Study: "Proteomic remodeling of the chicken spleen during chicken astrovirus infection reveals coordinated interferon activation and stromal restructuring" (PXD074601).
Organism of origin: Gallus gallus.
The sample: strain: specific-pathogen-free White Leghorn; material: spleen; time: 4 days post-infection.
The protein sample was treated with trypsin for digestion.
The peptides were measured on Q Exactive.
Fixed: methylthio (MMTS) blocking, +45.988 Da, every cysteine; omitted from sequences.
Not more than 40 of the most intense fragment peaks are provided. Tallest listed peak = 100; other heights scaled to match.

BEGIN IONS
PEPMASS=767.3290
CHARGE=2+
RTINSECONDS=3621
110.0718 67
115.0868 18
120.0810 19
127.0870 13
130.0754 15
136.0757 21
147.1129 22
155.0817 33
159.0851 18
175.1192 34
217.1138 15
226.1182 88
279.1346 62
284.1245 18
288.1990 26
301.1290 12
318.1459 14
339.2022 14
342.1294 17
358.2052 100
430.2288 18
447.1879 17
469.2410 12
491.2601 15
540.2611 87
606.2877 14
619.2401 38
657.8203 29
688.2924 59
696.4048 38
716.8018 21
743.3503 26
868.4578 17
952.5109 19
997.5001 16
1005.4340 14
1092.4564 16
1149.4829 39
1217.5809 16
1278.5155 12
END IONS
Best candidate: TGPEGSCIHDGTWK
Probability: 0.99
Modifications: only the fixed ones
Precursor error: +3.0 ppm
Matched intensity: 28%
Bonds covered: 10 of 13
Order taken from the database: C7-I8, G11-W13
Labelled peaks: immonium H (110.0718), y1 (147.1129), int. GPE (284.1245), y4 (491.2601), y5 (606.2877), y12++ (688.2924), y13++ (716.8018), y6 (743.3503), y8 (1005.4340), y9 (1092.4564), y10 (1149.4829), y11 (1278.5155)